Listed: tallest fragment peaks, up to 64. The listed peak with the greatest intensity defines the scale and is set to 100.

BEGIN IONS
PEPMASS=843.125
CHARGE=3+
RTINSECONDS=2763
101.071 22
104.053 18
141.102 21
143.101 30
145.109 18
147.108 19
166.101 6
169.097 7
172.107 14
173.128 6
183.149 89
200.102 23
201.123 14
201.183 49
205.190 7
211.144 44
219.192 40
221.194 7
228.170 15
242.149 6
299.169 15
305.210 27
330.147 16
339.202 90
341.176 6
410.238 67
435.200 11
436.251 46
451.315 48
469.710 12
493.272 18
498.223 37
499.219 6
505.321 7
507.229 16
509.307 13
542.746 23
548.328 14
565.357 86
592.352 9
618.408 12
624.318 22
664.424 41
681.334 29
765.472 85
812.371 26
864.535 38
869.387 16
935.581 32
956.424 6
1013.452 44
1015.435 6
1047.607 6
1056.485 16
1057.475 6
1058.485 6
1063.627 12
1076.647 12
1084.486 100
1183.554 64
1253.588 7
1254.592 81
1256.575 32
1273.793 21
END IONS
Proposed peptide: (itraq8)-MGMGMGSGAVAPIQAVTVNK(itraq8) (99%)
Share of listed intensity explained: 76% | Cleavages seen: 18 of 19 | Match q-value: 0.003 | Protein match: Keratin-like protein (C1KH73) | Location: 18-37 | Species: Ctenopharyngodon idella | Specificity: one end was not made by the enzyme
Peak annotations:
immonium Q: 101.07
immonium M: 104.05
AP-CO internal: 141.10
AP internal: 169.10
QA-CO internal: 172.11
VT-CO internal: 173.13
PI-CO internal: 183.15
QA internal: 200.10
VT internal: 201.12
PI internal: 211.14
IQ internal: 242.15
QAV internal: 299.17
cleaved tag: 305.21
PIQ internal: 339.20
APIQ internal: 410.24
b1: 436.25
y1: 451.32
b2: 493.27
PIQAV internal: 509.31
y2-NH3: 548.33
y2: 565.36
b3: 624.32
y3: 664.42
b4: 681.33
y4: 765.47
b5: 812.37
y5: 864.54
b6: 869.39
y6: 935.58
b7: 956.42
b8: 1013.45
a9: 1056.49
y7: 1063.63
b9: 1084.49
b10: 1183.55
b11: 1254.59
y9: 1273.79

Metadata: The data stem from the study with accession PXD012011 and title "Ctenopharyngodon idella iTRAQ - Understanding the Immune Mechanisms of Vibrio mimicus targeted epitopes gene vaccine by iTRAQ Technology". The origin of the sample is Ctenopharyngodon idella. For digestion, trypsin was used. Instrument of acquisition: Q Exactive.